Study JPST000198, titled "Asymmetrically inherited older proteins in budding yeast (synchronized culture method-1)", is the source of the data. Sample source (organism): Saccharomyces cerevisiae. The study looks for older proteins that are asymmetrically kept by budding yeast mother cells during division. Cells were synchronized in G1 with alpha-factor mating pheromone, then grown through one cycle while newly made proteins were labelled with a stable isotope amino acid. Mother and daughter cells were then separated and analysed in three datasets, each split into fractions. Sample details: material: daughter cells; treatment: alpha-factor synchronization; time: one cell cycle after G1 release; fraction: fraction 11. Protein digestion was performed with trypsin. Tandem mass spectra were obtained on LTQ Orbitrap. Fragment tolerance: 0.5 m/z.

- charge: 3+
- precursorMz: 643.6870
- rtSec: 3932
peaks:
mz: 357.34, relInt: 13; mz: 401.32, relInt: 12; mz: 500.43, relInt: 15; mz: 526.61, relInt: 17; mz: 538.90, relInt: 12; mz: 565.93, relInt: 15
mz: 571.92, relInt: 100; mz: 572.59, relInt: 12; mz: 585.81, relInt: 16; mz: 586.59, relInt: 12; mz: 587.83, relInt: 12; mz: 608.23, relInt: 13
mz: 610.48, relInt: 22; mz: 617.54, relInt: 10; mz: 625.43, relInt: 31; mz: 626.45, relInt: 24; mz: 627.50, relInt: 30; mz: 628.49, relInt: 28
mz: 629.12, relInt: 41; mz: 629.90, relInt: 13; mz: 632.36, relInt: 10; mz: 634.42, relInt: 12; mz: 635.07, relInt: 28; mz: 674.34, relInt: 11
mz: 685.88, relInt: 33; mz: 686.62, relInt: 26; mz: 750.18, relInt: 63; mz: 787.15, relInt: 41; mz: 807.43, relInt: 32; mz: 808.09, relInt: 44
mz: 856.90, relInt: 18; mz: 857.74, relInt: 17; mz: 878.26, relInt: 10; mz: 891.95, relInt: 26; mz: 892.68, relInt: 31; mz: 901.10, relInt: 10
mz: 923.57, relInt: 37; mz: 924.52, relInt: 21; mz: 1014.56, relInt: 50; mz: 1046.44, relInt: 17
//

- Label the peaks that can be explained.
  357.34 (y3 +PLK), 617.54 (y5 +PY), 685.88 (y12++), 750.18 (y13++ +K), 500.43 (y13+++), 807.43 (y14++ +D), 538.90 (y14+++), 856.90 (y15++ +V), 571.92 (y15+++), 674.34 (b6), 787.15 (b14++), 891.95 (b16++ +PL)

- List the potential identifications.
  - TDVDKDAQLAVRPYPLK (prob. 99%)

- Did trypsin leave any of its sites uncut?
  1, located after K5.

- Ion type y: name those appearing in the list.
  y3, y5, y12, y13, y14 and y15.

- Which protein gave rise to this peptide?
  Resistance to glucose repression protein 1 (REG1, Q00816), residues 805 to 821.